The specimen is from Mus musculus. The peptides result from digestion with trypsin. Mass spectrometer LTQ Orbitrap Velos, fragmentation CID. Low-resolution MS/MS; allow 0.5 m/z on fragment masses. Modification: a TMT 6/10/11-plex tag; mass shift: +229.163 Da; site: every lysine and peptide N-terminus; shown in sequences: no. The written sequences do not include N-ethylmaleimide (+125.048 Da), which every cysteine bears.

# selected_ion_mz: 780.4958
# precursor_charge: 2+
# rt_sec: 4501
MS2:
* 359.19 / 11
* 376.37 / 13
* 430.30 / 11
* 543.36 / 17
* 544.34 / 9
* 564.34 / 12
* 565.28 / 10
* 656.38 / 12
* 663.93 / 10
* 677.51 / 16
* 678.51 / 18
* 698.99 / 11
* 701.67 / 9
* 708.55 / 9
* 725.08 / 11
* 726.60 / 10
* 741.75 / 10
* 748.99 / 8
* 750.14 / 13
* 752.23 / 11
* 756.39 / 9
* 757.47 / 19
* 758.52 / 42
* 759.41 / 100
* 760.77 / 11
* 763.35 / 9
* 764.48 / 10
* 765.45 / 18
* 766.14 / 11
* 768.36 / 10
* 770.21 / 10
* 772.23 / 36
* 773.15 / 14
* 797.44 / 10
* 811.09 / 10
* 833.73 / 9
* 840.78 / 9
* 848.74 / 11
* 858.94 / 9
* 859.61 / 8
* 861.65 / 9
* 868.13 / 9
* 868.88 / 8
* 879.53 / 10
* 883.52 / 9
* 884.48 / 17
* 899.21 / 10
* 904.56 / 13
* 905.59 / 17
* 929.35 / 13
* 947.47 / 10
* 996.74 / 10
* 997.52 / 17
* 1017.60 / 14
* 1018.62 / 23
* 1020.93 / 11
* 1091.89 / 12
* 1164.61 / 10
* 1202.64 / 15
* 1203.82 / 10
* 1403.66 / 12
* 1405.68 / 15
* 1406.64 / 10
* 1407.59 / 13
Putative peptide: EAILQVITSK (prob. 0.99)
Elemental formula: C65[13C]8H128N14[15N]2O20
Theoretical neutral mass: 1558.9700 Da
Mass error: +4.5 ppm
Intensity explained: 32%
Cleavages seen: 7 of 9
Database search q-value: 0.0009
Neutral mass: 1558.977 Da
Order not shown by the fragments: Q5-V6, T8-S9
Peak annotations:
y1: 376.37
y3: 564.34
y4: 677.51
y6: 904.56
y7: 1017.60
b1: 359.19
b2: 430.30
b3: 543.36
b4: 656.38
b6: 883.52
b7: 996.74
y5-H2O: 758.52
y5-NH3: 759.41